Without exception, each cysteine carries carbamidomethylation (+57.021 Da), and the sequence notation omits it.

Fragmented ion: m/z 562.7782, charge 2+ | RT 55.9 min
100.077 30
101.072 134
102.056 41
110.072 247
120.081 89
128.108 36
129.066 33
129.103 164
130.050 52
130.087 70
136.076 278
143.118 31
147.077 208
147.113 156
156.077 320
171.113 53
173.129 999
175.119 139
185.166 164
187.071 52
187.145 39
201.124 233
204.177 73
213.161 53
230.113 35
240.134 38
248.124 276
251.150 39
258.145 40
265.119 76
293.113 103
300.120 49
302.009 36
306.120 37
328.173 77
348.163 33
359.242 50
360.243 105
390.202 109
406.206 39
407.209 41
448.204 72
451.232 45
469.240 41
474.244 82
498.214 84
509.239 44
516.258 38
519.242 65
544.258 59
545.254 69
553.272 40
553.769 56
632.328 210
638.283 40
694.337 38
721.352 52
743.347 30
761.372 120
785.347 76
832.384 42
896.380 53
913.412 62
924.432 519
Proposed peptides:
1. TVYELENEK | 0.99
Modified residues: none
Mass error: +1.9 ppm
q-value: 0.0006
Source protein: Filamin-A-interacting protein 1 (FILIP1, Q7Z7B0)
Location: 179-187
Organism: Homo sapiens
Neutral mass: 1123.542 Da
Order not shown by the fragments: T1-V2, N7-E8
Fragment annotation:
  102.06 E immonium
  129.10 y1-H2O
  130.09 y1-NH3
  136.08 Y immonium
  147.11 y1
  173.13 a2
  201.12 b2
  258.15 y2-H2O
  265.12 int. YE-CO
  293.11 int. YE
  390.20 y3
  519.24 y4
  553.77 p-H2O^2
  632.33 y5
  761.37 y6
  924.43 y7
Further peaks fit a co-eluting peptide: LVQFETNM[Oxidation]K [z=2] - b2 213.16, y4 509.24, y5 638.28, y6 785.35, y7 913.41

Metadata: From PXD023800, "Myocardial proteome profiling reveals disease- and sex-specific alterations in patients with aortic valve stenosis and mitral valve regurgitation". The sample is from Homo sapiens. Left ventricular myocardial biopsies from patients with aortic valve stenosis, mitral valve regurgitation and healthy donor hearts were profiled by label-free proteomics to find disease- and sex-specific protein changes. Individual samples were measured on an Orbitrap Fusion, and a pooled reference peptide mix from all groups was measured on a Q Exactive HF-X. Sample conditions: run type: pooled QC; method: Q Exactive HF-X, label-free data-dependent acquisition, unfractionated. Digestion protease: trypsin. Fragmented using HCD.